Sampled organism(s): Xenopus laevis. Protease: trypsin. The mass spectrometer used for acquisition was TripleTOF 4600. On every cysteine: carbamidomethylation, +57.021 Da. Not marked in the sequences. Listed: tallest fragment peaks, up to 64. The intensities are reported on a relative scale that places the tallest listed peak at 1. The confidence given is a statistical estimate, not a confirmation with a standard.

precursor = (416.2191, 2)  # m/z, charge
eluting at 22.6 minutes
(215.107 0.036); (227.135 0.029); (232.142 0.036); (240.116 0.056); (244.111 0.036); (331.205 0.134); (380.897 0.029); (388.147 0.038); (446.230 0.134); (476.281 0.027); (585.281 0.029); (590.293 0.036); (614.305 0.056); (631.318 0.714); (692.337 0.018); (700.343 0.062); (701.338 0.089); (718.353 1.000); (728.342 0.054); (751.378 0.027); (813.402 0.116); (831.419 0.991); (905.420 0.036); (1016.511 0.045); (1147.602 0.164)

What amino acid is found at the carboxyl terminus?
That is arginine (R).

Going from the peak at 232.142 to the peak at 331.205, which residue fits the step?
Here the gap is 99.063, a match for valine (V) with its residue mass of 99.068.

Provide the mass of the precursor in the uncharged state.
Take the m/z, subtract 1.00728, multiply what remains by 2, and you get 830.424 Da.

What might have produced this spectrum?
* ISGQDVGR, 0.99

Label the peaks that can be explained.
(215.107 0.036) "y4-NH3²⁺"; (227.135 0.029) "n/a"; (232.142 0.036) "y2"; (240.116 0.056) "n/a"; (244.111 0.036) "n/a"; (331.205 0.134) "y3"; (380.897 0.029) "n/a"; (388.147 0.038) "internal SGQD"; (446.230 0.134) "y4"; (476.281 0.027) "n/a"; (585.281 0.029) "n/a"; (590.293 0.036) "n/a"; (614.305 0.056) "n/a"; (631.318 0.714) "y6"; (692.337 0.018) "n/a"; (700.343 0.062) "y7-H2O"; (701.338 0.089) "n/a"; (718.353 1.000) "y7"; (728.342 0.054) "n/a"; (751.378 0.027) "n/a"; (813.402 0.116) "n/a"; (831.419 0.991) "n/a"; (905.420 0.036) "n/a"; (1016.511 0.045) "n/a"; (1147.602 0.164) "n/a"

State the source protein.
2-oxoadipate dehydrogenase complex component E1 (dhtkd1, Q6P286), residues 599 to 606.

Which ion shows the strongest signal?
It is y7 at m/z 718.353: the last 7 residues (SGQDVGR), charge 1+.

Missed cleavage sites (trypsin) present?
No site was missed.